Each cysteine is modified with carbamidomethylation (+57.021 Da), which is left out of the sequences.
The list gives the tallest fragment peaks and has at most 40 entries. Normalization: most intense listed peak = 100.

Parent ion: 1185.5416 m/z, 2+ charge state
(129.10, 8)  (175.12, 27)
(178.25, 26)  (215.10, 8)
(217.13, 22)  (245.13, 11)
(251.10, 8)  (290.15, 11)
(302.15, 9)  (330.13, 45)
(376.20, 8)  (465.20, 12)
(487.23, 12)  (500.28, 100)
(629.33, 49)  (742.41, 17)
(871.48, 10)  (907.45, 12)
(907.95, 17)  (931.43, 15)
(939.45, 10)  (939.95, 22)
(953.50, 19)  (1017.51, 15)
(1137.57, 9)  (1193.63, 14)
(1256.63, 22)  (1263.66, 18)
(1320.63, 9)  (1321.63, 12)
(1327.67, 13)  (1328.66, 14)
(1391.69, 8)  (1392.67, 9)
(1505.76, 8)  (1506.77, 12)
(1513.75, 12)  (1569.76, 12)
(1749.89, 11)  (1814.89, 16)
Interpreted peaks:
175.12 y1 +R
290.15 y2 +D
500.28 y4 +PI
629.33 y5 +E
742.41 y6 +I
1017.51 y8 +M(ox)Q
1320.63 y11 +GM(ox)V
939.45 y17^2
215.10 b2 +VD
330.13 b3 +D
953.50 y8-CH4SO
1256.63 y11-CH4SO
1327.67 y12-CH4SO
1569.76 y15-CH4SO
907.45 y17-CH4SO^2
217.13 int(PF-CO)
245.13 int(PF)
302.15 int(PFG)
487.23 int(PFGGQ)
907.95 y17-CH4SO^2 isotope
939.95 y17^2 isotope
1321.63 y11 isotope
Possible identities:
#1 VDDYPFGGQAGM(ox)VM(ox)QIEPIDR [secure, 99%]
Monoisotopic mass: 2369.0668 Da; Backbone bonds with an ion: 10 of 20; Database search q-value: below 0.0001; Protein: tRNA (guanine-N(1)-)-methyltransferase (trmD, A0A2A6EBK4); Residues: 49-69; Organism: Prevotella intermedia; Observed mass: 2369.069 Da

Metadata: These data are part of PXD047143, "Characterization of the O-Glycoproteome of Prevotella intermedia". Taxonomy: Prevotella intermedia ATCC 25611 = DSM 20706. Conditions of this sample: strain: ATCC 25611. Cleaved with trypsin. Analysis was carried out on Orbitrap Fusion Lumos.